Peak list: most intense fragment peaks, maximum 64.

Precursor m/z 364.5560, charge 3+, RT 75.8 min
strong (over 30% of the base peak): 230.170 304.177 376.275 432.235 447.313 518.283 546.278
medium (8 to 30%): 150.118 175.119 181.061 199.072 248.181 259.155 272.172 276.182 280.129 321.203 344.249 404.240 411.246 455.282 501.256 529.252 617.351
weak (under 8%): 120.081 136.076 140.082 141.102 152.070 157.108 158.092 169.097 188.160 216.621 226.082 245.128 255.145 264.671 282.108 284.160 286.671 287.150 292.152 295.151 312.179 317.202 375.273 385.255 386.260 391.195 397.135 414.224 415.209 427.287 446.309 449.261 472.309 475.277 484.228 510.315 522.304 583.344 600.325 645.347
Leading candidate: RFQNVAK(tmt) (0.95)
Modifications: a TMT 6/10/11-plex tag on K7
Chemical formula: C46[13C]4H83N14[15N]O12
Monoisotopic mass: 1090.6450 Da
Precursor mass error: +1.1 ppm
Explained intensity: 62%
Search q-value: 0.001
Neutral mass: 1090.646 Da
Stretches of unproven order: R1-F2
Fragment ions: {"y1": 376.275, "y2": 447.313, "b2": 304.177, "b3": 432.235, "b3²⁺": 216.621, "b4": 546.278, "b5": 645.347, "b2-NH3": 287.150, "b3-H2O": 414.224, "b3-NH3": 415.209, "b4-NH3": 529.252, "a2": 276.182, "a3": 404.240, "a4": 518.283, "a5": 617.351, "Imm-F": 120.081, "whole tag": 230.170}

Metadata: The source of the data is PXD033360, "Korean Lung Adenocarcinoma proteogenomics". Biological source: Homo sapiens. Cleavage enzyme: trypsin. These are HCD spectra acquired on Q Exactive.